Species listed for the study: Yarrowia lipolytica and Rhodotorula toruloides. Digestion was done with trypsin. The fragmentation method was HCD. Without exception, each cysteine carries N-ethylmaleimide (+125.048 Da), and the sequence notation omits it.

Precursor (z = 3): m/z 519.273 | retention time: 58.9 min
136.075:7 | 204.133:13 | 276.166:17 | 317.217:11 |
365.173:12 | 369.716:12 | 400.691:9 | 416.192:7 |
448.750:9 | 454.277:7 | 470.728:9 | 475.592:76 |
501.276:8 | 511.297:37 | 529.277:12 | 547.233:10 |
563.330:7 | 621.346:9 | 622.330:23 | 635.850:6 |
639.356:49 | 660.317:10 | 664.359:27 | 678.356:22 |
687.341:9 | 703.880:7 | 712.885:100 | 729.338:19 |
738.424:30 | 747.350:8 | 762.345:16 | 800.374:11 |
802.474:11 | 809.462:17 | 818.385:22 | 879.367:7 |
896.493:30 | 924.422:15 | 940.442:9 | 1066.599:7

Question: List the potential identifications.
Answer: MPGGFGLSAVQGHLGK, 99%

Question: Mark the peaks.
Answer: 204.13 is y2; 317.22 is y3; 369.72 is y7(2+); 416.19 is internal PGGFG; 448.75 is y9(2+); 454.28 is y4; 475.59 is y15(3+); 511.30 is y5; 529.28 is internal PGGFGL; 547.23 is b6; 622.33 is y6-NH3; 635.85 is y13(2+); 639.36 is y6; 660.32 is b7; 664.36 is y14(2+); 703.88 is y15-H2O(2+); 712.89 is y15(2+); 729.34 is b8-H2O; 738.42 is y7; 747.35 is b8; 800.37 is b9-H2O; 809.46 is y8; 818.39 is b9; 896.49 is y9; 1066.60 is y11